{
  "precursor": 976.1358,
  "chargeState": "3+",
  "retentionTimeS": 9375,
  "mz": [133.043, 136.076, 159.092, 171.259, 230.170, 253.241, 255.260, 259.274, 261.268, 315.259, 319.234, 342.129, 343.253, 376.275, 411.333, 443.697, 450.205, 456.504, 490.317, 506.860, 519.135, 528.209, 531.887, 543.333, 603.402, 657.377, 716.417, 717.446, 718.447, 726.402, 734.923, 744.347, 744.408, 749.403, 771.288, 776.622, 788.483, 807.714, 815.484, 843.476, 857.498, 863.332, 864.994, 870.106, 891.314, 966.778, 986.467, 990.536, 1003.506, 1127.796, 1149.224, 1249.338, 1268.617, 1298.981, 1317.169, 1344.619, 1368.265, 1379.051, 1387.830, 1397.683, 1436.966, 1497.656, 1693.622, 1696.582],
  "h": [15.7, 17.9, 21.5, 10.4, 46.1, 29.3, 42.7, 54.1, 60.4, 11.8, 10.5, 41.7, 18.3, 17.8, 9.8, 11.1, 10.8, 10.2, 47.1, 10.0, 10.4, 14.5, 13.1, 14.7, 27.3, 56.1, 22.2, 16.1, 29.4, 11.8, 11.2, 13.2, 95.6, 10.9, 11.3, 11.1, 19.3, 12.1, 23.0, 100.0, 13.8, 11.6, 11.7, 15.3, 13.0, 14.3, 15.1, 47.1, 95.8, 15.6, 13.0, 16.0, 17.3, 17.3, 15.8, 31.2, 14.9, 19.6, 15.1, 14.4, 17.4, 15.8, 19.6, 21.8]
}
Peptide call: [TMT6plex]-IEANSVC[Carbamidomethyl]PEDWQDYSDANINK[TMT6plex]
Chance of being right: 99%
Error: -0.0 ppm
Intensity explained: 54%
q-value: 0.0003
From protein: Tektin (MGAL_10B025588, A0A8B6GPN2)
Location: 207-227
Measured neutral mass: 2925.386 Da
Order not fixed by the main ion series: E2-A3, P8-D10, W11-Y14, S15-D16
Peaks accounted for:
133.043 Imm-C(cam)
136.076 Imm-Y
159.092 Imm-W
230.170 intact tag
315.259 a1
342.129 int(PED)
343.253 b1
376.275 y1
490.317 y2
528.209 int(PEDW)
543.333 b3
603.402 y3
657.377 b4
716.417 a5
717.446 y4
726.402 b5-H2O
744.408 b5
771.288 int(PEDWQD)
788.483 y5
815.484 a6
843.476 b6
990.536 y7
1003.506 b7
1344.619 b10

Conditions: The sample comes from Mytilus galloprovincialis. Conditions of this sample: run type: fraction series; material: gills; mixed conditions: control, solvent control (acetone) and TDCPP 10 µg/L at 7 and 28 days; extract: high pH reversed-phase peptide fraction; fraction: fraction 4. The protease used was trypsin. Note that the instrument was LTQ Orbitrap Elite.